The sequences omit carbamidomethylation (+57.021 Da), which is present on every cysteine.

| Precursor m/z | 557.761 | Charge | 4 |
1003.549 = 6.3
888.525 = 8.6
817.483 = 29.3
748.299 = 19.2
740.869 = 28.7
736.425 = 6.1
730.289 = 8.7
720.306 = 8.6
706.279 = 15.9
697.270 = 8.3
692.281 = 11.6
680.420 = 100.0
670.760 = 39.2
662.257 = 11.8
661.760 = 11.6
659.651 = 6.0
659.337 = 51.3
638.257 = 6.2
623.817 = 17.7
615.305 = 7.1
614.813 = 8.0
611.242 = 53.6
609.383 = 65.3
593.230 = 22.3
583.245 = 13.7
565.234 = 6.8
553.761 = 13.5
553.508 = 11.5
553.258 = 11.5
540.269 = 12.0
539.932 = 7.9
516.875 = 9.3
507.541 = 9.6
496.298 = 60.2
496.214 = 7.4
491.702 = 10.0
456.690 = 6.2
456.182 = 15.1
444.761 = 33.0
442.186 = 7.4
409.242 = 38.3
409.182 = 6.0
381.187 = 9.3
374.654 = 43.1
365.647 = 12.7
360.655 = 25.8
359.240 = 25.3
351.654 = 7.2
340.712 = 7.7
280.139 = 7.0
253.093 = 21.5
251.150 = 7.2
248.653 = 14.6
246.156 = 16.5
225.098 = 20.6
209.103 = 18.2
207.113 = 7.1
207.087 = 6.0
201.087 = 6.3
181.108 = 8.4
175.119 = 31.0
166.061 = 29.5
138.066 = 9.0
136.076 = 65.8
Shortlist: {"HSGVS(+27.99)DHYAENDAHALHLAR": 0.35, "(+27.99)-HSGVSDHYAENDAHALHLAR": 0.30, "HS(+27.99)GVSDHYAENDAHALHLAR": 0.20}
Localization is not certain.
Organism: Legionella pneumophila
Measured neutral mass: 2227.015 Da
Ion assignments under the best match:
680.420 → y6
136.076 → imm Y
609.383 → y5
496.298 → y4
611.242 → b6
659.337 → y12^2
374.654 → b7^2
670.760 → b12^2
409.242 → y7^2
444.761 → y8^2
175.119 → y1
817.483 → y7
740.869 → y13^2
359.240 → y3
593.230 → b6-H2O
253.093 → int(DH)
225.098 → b2
748.299 → b7
209.103 → int(AH)
623.817 → y11^2
246.156 → y2
706.279 → b13^2
456.182 → b8^2
248.653 → y4^2
583.245 → a6
553.761 → precursor-NH3^4 M+1
365.647 → b7-H2O^2
540.269 → y14^3 M+1
662.257 → b12-H2O^2 M+1
661.760 → b12-H2O^2
553.258 → precursor-H2O^4
553.508 → precursor-NH3^4
491.702 → b9^2
381.187 → b4
516.875 → b14^3
730.289 → b7-H2O
720.306 → a7
181.108 → int(AH-CO)
697.270 → b13-H2O^2
614.813 → y11-H2O^2
539.932 → y14^3
340.712 → y6^2
496.214 → b5
251.150 → int(LH)
615.305 → y11-NH3^2
280.139 → int(AHA)
201.087 → int(AE)
1003.549 → y9
207.087 → b2-H2O

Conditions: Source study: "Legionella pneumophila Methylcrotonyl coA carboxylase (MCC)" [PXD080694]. The study's record names Legionella pneumophila subsp. pneumophila and Legionella pneumophila subsp. pneumophila str. Philadelphia 1. Protein digestion was performed with trypsin. Data acquired on Orbitrap Exploris 240.